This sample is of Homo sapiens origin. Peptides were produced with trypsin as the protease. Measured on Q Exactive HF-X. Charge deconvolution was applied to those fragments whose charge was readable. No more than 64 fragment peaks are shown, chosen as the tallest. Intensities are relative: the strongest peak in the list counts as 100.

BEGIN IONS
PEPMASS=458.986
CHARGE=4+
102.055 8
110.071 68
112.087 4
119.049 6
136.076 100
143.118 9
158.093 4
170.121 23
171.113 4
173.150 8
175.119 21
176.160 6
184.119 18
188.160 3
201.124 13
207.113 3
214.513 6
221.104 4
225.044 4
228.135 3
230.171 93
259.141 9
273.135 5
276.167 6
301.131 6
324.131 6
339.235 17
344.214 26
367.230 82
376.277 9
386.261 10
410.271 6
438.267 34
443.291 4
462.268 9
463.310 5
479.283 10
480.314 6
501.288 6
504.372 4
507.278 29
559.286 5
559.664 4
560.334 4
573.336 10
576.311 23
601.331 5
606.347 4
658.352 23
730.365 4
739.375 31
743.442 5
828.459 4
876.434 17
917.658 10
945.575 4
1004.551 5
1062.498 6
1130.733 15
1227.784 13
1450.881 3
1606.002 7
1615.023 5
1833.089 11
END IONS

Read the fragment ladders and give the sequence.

The precursor ion (m/z 458.986, charge 4+) has a neutral mass of 1831.915 Da.

Take water plus a proton (19.018) as the start and read the y series from the C-terminus:
y1 175.119: +156.101 = R
y2 276.167: +101.048 = T
y4 462.268: +186.101 = possibly S + V
y5 576.311: +114.043 = N
y6 739.375: +163.064 = Y
y7 876.434: +137.059 = H
y ion 1062.498: +186.064 = possibly W, or A + D, or E + G
From the final y ion to the whole peptide (MH+): 770.42 = an unread stretch

Series: b; read from: N-terminus; start: a proton (1.007):
b1 367.230: +366.223 = H with the terminal +229.16
b2 438.267: +71.037 = A
b3 601.331: +163.064 = Y
b4 658.352: +57.021 = G
b6 828.459: +170.107 = possibly A + V, or G + L/I

Between the cleavages of b 658.352 and y 1062.498, by the precursor mass: 113.08 = L/I
Between the cleavages of b 828.459 and y 1062.498, by the precursor mass: 57.03 = G
Between the cleavages of b 828.459 and y 876.434, by the precursor mass: 129.04 = E

Partial sequence: [TMT6plex]-HAYGLGEHYN(186.101 Da)TR. I and L are not distinguished.

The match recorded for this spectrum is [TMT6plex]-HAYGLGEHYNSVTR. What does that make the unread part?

The gap of 186.101 is SV, calculated 186.100.
Calculated mass 1831.917 Da; observed 1831.915 Da.

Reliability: 99%
Labelled peaks: 175.119 [y1 +R], 276.167 [y2 +T], 462.268 [y4 +SV], 576.311 [y5 +N], 739.375 [y6 +Y], 876.434 [y7 +H], 1062.498 [y9 +GE], 367.230 [b1 +[TMT6plex]-H], 184.119 [b1^2], 438.267 [b2 +A], 601.331 [b3 +Y], 658.352 [b4 +G], 828.459 [b6 +LG], 158.093 [y1-NH3], 259.141 [y2-NH3], 559.286 [y5-NH3], 339.235 [a1], 410.271 [a2], 573.336 [a3], 143.118 [GL-CO internal], 171.113 [GL internal], 201.124 [VT internal], 228.135 [GLG internal], 273.135 [HY-CO internal], 301.131 [HY internal], 324.131 [GEH internal], 102.055 [E immonium], 110.071 [H immonium], 112.087 [R-NH3 immonium], 136.076 [Y immonium], 230.171 [cleaved tag]